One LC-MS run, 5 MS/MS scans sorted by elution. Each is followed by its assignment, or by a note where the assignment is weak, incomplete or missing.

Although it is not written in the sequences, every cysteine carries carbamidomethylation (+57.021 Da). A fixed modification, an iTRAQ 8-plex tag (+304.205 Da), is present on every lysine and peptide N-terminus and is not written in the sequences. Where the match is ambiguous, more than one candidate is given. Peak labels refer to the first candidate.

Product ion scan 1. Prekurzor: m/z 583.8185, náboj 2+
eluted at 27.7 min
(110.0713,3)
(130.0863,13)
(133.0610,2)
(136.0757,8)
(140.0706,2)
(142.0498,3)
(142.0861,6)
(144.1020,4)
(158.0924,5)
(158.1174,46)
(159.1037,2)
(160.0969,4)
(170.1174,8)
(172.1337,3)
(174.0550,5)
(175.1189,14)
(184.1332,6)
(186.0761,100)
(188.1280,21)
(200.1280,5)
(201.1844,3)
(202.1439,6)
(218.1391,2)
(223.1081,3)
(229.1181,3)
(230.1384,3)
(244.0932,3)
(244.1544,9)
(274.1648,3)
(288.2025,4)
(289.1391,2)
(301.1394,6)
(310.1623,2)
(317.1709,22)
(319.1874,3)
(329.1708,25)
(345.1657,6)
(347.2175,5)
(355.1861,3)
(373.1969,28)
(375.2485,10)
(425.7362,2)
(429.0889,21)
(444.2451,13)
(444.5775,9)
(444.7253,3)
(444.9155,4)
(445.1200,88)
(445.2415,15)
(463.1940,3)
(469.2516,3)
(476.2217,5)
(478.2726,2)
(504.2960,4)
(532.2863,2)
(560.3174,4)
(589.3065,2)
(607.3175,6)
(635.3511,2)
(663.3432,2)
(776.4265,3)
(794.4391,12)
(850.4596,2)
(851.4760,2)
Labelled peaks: none
ID: no reliable match

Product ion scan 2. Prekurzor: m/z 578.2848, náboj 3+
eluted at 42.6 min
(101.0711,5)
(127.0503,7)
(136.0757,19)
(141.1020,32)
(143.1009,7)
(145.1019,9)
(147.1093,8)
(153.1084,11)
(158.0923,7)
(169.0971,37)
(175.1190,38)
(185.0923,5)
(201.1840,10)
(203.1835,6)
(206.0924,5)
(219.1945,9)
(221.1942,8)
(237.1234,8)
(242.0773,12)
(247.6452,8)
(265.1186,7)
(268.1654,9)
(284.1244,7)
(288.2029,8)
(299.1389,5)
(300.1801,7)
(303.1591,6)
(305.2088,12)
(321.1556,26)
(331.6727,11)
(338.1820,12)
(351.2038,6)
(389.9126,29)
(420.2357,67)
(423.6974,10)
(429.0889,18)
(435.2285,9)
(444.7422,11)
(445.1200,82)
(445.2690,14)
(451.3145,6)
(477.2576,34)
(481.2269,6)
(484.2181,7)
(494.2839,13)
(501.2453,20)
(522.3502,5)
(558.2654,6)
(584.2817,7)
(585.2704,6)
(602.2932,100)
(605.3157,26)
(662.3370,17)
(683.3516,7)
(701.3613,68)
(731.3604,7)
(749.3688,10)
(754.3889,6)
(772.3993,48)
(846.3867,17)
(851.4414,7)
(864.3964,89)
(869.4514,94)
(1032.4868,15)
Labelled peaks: none
ID: not identified

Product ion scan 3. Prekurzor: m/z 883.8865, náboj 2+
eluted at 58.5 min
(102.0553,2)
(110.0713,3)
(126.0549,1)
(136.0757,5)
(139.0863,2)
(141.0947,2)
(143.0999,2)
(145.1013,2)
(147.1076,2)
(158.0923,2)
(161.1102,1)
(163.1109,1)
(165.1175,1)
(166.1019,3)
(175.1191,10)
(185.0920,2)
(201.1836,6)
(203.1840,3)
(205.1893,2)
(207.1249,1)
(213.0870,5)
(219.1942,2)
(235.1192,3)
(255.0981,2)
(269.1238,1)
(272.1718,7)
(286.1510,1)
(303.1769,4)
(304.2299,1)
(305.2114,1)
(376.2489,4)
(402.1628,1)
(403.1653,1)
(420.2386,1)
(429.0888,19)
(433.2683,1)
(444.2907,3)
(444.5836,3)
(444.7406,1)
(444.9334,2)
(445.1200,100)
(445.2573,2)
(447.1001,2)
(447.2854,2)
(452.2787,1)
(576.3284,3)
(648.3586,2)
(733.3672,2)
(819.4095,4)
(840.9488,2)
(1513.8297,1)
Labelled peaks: none
ID: no reliable match

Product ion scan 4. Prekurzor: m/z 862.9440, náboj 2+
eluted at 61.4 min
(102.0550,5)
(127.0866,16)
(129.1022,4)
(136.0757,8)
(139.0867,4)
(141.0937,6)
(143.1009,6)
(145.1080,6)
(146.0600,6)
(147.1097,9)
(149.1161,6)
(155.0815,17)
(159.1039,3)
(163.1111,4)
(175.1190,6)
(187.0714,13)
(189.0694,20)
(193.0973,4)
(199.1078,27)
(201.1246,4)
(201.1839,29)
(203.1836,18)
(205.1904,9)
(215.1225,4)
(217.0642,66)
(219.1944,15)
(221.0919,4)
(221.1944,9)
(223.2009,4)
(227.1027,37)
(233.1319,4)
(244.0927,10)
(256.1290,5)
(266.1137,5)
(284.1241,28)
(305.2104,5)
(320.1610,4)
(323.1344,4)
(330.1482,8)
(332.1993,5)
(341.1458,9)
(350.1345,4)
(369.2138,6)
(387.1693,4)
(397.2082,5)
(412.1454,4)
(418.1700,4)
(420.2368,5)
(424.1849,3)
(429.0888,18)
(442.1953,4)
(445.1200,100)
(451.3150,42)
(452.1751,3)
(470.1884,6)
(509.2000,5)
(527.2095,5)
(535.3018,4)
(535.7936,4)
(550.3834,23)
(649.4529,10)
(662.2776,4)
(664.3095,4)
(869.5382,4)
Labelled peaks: none
ID: unidentified

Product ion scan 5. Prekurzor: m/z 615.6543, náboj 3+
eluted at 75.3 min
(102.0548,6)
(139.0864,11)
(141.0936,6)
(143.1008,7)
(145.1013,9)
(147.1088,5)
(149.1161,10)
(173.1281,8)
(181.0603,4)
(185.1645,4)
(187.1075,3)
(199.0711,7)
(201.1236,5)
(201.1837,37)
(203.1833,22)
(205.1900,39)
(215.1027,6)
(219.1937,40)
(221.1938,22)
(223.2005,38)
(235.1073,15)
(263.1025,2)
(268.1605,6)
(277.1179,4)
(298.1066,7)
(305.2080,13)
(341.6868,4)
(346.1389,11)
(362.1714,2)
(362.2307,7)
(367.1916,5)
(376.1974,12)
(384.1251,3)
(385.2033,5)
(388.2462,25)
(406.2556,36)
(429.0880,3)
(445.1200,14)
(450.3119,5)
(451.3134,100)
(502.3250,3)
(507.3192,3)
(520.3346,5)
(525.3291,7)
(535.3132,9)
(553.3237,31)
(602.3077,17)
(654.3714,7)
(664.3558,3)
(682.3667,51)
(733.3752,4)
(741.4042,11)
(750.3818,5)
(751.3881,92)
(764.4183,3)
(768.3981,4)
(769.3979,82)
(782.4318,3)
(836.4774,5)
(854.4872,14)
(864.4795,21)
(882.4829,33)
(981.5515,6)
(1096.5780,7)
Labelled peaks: none
ID: unassigned

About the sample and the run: The sample analysed here came from Rattus rattus. Conditions of this sample: material: INS-1E insulinoma cells; strain: INS-1E. The proteins were cleaved with trypsin. How were the spectra acquired? On LTQ Orbitrap Velos, using HCD.